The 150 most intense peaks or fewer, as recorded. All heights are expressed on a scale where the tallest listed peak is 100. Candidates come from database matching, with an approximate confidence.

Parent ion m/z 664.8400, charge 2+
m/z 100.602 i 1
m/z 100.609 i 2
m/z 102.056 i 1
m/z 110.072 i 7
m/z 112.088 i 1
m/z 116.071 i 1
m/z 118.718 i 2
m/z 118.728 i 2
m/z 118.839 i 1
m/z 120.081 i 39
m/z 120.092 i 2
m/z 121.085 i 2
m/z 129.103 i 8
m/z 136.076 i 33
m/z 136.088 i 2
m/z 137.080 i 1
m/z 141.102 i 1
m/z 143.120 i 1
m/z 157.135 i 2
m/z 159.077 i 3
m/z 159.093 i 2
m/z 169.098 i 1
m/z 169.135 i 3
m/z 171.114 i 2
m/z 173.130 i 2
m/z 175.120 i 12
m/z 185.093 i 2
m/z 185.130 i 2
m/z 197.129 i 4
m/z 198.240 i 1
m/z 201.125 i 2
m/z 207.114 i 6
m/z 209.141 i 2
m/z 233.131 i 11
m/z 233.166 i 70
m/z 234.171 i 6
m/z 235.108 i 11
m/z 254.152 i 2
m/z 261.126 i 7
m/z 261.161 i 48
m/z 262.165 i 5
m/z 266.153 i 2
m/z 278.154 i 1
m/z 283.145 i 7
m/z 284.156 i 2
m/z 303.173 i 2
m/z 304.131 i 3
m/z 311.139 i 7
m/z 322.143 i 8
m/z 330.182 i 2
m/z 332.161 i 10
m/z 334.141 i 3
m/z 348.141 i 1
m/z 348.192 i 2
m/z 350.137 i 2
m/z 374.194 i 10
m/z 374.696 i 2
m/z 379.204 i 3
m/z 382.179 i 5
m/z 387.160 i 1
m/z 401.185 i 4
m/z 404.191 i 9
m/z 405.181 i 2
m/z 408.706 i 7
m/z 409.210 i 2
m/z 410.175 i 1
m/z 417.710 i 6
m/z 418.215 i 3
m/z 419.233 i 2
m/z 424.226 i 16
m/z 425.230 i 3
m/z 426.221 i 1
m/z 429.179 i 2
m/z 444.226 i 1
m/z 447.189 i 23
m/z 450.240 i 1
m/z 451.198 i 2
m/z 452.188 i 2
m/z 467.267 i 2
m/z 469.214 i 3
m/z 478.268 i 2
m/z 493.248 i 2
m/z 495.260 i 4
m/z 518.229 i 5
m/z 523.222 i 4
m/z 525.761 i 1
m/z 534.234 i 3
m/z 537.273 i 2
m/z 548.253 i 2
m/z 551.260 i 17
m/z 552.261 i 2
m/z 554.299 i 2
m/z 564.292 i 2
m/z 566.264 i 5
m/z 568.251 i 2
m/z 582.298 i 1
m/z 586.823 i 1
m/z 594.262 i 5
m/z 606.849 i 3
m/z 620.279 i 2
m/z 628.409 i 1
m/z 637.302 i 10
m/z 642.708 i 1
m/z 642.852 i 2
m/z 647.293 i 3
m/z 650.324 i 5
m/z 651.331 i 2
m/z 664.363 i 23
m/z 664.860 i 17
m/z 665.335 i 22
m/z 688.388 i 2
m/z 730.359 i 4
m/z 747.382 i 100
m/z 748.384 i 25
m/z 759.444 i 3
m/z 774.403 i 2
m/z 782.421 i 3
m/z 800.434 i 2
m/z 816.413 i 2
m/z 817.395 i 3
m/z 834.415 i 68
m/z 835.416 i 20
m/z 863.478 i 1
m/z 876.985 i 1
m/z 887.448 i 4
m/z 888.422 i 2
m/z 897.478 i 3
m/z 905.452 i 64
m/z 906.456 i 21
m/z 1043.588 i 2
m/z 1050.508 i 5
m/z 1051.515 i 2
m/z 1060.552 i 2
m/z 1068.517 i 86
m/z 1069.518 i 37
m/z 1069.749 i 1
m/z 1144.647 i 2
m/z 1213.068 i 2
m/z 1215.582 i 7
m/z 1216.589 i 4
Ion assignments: 175.120 = y1; 404.191 = y4; 551.260 = y5; 650.324 = y6; 747.382 = y7; 374.194 = y7^2+; 834.415 = y8; 417.710 = y8^2+; 905.452 = y9; 1068.517 = y10; 1215.582 = y11; 261.161 = b2; 424.226 = b3; 495.260 = b4; 582.298 = b5; 387.160 = y4-NH3; 534.234 = y5-NH3; 730.359 = y7-NH3; 817.395 = y8-NH3; 408.706 = y8-H2O^2+; 887.448 = y9-H2O; 888.422 = y9-NH3; 444.226 = y9-H2O^2+; 1050.508 = y10-H2O; 525.761 = y10-H2O^2+; 233.166 = a2; 467.267 = a4; 554.299 = a5; 159.077 = int. AS; 169.135 = int. PV-CO; 185.093 = int. SP; 197.129 = int. PV; 207.114 = int. YA-CO; 235.108 = int. YA; 283.145 = int. FY-CO; 304.131 = int. YAS-H2O; 311.139 = int. FY; 322.143 = int. YAS; 382.179 = int. FYA; 112.088 = immonium R-NH3; 120.081 = immonium F; 136.076 = immonium Y; 121.085 = immonium F isotope; 137.080 = immonium Y isotope; 234.171 = a2 isotope; 262.165 = b2 isotope; 374.696 = y7^2+ isotope; 409.210 = y8-H2O^2+ isotope; 418.215 = y8^2+ isotope; 425.230 = b3 isotope; 552.261 = y5 isotope; 651.331 = y6 isotope; 748.384 = y7 isotope; 835.416 = y8 isotope; 906.456 = y9 isotope; 1051.515 = y10-H2O isotope; 1069.518 = y10 isotope; 1216.589 = y11 isotope
Top candidate: LFYASPVFGGDR (0.99)
Elemental formula: C63H89N15O17; Matched intensity: 74%; Bond coverage: 9 of 11; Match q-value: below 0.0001; Source protein: Outer membrane homotrimeric porin (C3Y92_13650, A0A4P6I2X6); Location: 150-161

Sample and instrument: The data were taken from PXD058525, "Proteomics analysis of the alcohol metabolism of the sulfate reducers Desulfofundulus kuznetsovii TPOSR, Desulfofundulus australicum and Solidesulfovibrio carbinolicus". Sample conditions: material: cells; genotype: wild type; treatment: electron donor: methanol; dose: 20 mM; medium: sulfate basal medium with cobalt and vitamin B12; time: mid-exponential phase. Cleavage enzyme: trypsin. Acquired on Orbitrap Exploris 480 with HCD.